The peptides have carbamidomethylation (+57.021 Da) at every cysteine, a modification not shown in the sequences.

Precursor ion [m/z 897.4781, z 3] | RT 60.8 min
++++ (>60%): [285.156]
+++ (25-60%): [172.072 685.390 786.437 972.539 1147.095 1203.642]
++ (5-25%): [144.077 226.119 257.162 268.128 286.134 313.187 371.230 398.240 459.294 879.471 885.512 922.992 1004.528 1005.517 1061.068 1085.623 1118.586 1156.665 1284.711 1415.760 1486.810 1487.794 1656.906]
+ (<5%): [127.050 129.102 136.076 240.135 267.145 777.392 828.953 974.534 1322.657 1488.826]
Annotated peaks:
ion	m/z
y1-H2O	129.102
imm(Y)	136.076
a2	144.077
b2	172.072
a3	257.162
b3-H2O	267.145
b3-NH3	268.128
b3	285.156
int. QAL	313.187
int. ALSV	371.230
b4	398.240
y4	459.294
y6	685.390
y7	786.437
y16²⁺	828.953
y17²⁺	879.471
y8	885.512
y18²⁺	922.992
y9	972.539
y19²⁺	1004.528
y20²⁺	1061.068
y10	1085.623
y21²⁺	1118.586
y22²⁺	1147.095
y11	1156.665
y23²⁺	1203.642
y12	1284.711
y13	1415.760
y14	1486.810
y16	1656.906
Interpretation: NGIIGDIYSTGLAMQALSVTPEPSKK (confidence 99%)
Modified residues: none
Precursor mass error: +4.8 ppm
Share of listed intensity explained: 89%
From protein: Cobalamin binding intrinsic factor (CBLIF, P27352)
Position in protein: 217-242
Organism: Homo sapiens

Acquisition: The sample was obtained from Homo sapiens. Spectra were acquired by HCD fragmentation.